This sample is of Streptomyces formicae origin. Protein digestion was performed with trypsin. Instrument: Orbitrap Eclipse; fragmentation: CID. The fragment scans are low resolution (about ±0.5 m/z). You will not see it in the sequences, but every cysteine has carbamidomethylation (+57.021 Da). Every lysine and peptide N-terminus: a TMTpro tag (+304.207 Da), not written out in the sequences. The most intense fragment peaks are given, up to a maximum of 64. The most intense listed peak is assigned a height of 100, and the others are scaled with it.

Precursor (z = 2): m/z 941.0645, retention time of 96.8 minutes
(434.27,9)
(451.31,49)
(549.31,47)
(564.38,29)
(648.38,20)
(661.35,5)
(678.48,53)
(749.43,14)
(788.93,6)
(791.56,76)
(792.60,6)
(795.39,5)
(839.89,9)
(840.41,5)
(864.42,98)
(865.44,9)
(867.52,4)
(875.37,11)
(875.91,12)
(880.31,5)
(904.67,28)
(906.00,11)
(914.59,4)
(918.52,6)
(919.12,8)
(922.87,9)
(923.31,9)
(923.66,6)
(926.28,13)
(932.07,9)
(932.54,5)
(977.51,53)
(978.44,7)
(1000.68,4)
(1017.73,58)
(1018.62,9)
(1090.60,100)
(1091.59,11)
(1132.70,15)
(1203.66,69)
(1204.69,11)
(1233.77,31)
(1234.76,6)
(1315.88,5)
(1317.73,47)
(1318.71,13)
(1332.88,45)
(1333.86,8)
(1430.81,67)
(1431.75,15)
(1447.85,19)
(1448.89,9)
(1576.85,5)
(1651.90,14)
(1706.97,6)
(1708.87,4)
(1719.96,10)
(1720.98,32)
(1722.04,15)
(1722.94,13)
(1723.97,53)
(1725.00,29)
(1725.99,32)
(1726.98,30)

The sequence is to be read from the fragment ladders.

The neutral mass of the precursor (m/z 941.0645, 2+) is 1880.114 Da.

y series, C-terminal end first, starting from the mass of water plus a proton (19.018):
y1 451.31: +432.29 = K(+304.21)
y2 564.38: +113.07 = L/I
y3 678.48: +114.10 = N
y4 791.56: +113.08 = L/I
y5 904.67: +113.11 = L/I
y6 1017.73: +113.06 = L/I
y7 1132.70: +114.97 = D
y8 1233.77: +101.07 = T
y9 1332.88: +99.11 = V
y10 1447.85: +114.97 = D
Last y ion to MH+: 433.27 = E with the terminal +304.21

Beginning at a proton (1.007), read the b ions from the N-terminus:
b1 434.27: +433.26 = E with the terminal +304.21
b2 549.31: +115.04 = D
b3 648.38: +99.07 = V
b4 749.43: +101.05 = T
b5 864.42: +114.99 = D
b6 977.51: +113.09 = L/I
b7 1090.60: +113.09 = L/I
b8 1203.66: +113.06 = L/I
b9 1317.73: +114.07 = N
b10 1430.81: +113.08 = L/I
From the final b ion to the full peptide (MH+, water subtracted): 432.30 = K(+304.21)

The peptide in the match is EDVTDLILNIK, at 1880.112 Da by calculation. These steps cannot tell L from I.

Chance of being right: 0.99
Interpreted peaks: y1 (451.31), y2 (564.38), y3 (678.48), y4 (791.56), y5 (904.67), y6 (1017.73), y7 (1132.70), y8 (1233.77), y9 (1332.88), y10 (1447.85), b1 (434.27), b2 (549.31), b3 (648.38), b4 (749.43), b5 (864.42), b6 (977.51), b7 (1090.60), b8 (1203.66), b9 (1317.73), b10 (1430.81), y3-NH3 (661.35), y6-NH3 (1000.68), y9-NH3 (1315.88), precursor-H2O++ (932.07), y4 iso1 (792.60), b5 iso1 (865.44), b6 iso1 (978.44), y6 iso1 (1018.62), b7 iso1 (1091.59), b8 iso1 (1204.69), y8 iso1 (1234.76), b9 iso1 (1318.71), y9 iso1 (1333.86), b10 iso1 (1431.75), y10 iso1 (1448.89)